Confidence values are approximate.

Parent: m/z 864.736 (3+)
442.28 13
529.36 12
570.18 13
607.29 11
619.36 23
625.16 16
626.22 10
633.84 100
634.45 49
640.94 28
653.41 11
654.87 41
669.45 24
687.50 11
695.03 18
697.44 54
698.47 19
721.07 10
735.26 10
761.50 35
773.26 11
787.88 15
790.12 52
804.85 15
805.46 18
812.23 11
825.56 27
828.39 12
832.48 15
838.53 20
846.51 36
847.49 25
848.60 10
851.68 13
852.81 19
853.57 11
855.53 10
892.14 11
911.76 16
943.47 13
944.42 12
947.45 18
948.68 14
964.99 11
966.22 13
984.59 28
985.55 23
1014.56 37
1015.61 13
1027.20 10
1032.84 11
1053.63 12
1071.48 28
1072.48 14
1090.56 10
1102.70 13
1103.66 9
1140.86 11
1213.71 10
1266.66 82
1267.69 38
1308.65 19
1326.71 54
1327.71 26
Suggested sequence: QALTGGDGAGDAGPSAPNADGDPASGPLR
ID confidence: confident
Mods: none | Monoisotopic mass: 2591.1848 Da | Explained intensity: 61% | Bond coverage: 12 of 28 | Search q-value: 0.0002 | From protein: RAP domain-containing protein (CHLRE_09g389541v5, A0A2K3DE07) | Residues: 102-130 | Order taken from the database: Q1-L3, T4-A9, P14-S15, P17-A19, D20-D22, P23-A24, G26-R29
Identified fragments:
y4 442.28
y5 529.36
y7 697.44
y10 984.59
y13 1266.66
y13^2 633.84
y14^2 669.45
y16^2 761.50
y17^2 790.12
y18^2 825.56
y20^2 911.76
y26^2 1140.86
b10 828.39
b11 943.47
b12 1014.56
b13 1071.48
b16 1326.71
b19^2 804.85
b15-18^2 619.36
b16-18 1308.65
b16-18^2 654.87
b24^2 or y23^2 1032.84
y7 13C 698.47
y10 13C 985.55
b12 13C 1015.61
b13 13C 1072.48
y13 13C 1267.69
b16 13C 1327.71

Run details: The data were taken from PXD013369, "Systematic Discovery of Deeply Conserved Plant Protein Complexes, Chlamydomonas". The origin of the sample is Chlamydomonas reinhardtii. Recorded for this sample: run type: fraction series; strain: UTEX 2337 (cell wall-less); material: whole cells; extract: nuclear extract (CelLytic PN kit); method: size exclusion fractionation (BioSep-SEC-s4000), Orbitrap Fusion; fraction: 27. Cleavage enzyme: trypsin. Low-resolution MS/MS; allow 0.5 m/z on fragment masses.